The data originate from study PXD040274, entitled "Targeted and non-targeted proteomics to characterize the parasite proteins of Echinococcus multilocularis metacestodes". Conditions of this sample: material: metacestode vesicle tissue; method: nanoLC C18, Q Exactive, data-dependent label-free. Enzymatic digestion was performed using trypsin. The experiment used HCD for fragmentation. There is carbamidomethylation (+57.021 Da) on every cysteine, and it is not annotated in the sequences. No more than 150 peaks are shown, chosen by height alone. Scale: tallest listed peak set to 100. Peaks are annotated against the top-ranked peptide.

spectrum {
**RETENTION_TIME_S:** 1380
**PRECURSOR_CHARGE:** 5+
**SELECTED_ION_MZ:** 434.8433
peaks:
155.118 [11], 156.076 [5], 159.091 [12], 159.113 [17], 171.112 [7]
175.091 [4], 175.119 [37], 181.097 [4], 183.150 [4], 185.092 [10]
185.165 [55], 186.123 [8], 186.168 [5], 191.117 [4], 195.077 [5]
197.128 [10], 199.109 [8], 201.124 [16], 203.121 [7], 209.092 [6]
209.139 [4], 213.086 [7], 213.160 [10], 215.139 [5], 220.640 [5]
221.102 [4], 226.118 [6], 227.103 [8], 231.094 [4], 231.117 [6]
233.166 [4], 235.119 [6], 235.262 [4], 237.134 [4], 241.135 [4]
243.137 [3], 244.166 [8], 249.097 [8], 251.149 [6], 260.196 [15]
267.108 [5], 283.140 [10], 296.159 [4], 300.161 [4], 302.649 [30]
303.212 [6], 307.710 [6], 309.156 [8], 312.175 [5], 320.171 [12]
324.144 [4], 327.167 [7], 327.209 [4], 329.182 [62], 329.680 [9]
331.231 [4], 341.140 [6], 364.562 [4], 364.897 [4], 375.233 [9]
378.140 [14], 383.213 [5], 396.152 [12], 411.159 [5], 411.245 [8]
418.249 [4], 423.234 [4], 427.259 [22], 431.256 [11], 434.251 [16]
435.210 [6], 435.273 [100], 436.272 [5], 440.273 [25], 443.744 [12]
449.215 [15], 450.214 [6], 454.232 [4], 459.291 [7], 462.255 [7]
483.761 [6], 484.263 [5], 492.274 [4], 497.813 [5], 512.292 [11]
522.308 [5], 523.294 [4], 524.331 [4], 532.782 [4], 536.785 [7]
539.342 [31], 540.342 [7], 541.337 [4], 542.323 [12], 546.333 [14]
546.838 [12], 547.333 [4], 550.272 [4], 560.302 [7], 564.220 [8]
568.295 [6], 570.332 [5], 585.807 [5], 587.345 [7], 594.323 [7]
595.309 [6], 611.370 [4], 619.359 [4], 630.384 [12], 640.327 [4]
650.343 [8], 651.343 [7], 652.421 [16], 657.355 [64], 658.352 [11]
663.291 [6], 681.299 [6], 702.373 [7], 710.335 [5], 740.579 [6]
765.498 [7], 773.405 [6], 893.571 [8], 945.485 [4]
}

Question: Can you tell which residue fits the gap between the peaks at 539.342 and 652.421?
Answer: Observed difference: 113.079. Matching residue: leucine or isoleucine (L/I). Residue mass: 113.084.

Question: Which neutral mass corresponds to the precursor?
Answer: 2169.180 Da, found by subtracting 1.00728 from the m/z and multiplying the difference by 5.

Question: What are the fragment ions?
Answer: y2+ +RK = 303.21; y3+ +H = 440.27; y3++ = 220.64; y4+ +V = 539.34; y5+ +L = 652.42; y6+ +L = 765.50; y7+ +Q = 893.57; y8++ +T = 497.81; y9++ +P = 546.33; y9+++ = 364.56; b5+ = 681.30; y4-NH3+ = 522.31; y11-NH3++ = 630.38; b5-H2O+ = 663.29; a2+ = 201.12; immonium W = 159.09; y9+++ isotope = 364.90; y4+ isotope = 540.34; y9++ isotope = 546.84

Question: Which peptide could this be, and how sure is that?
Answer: VEEHWVNGKPTQLLVHRK (prob. 99%)

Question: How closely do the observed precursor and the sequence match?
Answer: Error in ppm: -0.3 (calculated m/z 434.8434).